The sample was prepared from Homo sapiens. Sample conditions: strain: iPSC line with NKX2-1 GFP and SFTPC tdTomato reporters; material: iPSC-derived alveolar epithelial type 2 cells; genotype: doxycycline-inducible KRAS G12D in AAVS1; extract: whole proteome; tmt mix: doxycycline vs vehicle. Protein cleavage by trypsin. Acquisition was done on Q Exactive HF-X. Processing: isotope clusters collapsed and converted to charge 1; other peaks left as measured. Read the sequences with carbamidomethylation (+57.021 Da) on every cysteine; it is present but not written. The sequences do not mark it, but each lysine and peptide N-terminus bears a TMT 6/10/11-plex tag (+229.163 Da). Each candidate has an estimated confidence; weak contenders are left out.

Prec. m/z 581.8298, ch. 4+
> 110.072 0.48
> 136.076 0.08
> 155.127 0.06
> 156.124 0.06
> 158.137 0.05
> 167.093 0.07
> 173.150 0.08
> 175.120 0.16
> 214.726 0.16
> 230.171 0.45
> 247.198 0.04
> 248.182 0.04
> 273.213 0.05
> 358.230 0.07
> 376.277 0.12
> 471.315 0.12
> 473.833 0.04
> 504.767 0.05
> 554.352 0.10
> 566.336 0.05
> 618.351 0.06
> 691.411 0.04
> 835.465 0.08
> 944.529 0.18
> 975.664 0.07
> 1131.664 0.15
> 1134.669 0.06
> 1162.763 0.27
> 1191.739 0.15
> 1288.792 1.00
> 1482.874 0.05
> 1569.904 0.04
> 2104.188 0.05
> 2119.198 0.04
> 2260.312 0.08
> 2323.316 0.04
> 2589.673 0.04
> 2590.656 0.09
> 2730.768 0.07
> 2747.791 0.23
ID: QLM[Oxidation]HSGHPSEKEIK (high, 99%)
Mods: oxidation on M3; Molecular formula: C93[13C]12H173N24[15N]3O29S; Precursor error: -1.1 ppm; From protein: Spectrin beta chain, non-erythrocytic 1 (SPTBN1, Q01082); Residues: 914-927; Measured neutral mass: 2323.290 Da
Fragment assignments: y1 (376.277); y4 (975.664); y6 (1191.739); y7 (1288.792); y9 (1482.874); y10 (1569.904); b1 (358.230); b2 (471.315); b3 (618.351); b3-CH4SO (554.352); b4-CH4SO (691.411); b6-CH4SO (835.465); imm. H (110.072); cleaved tag (230.171)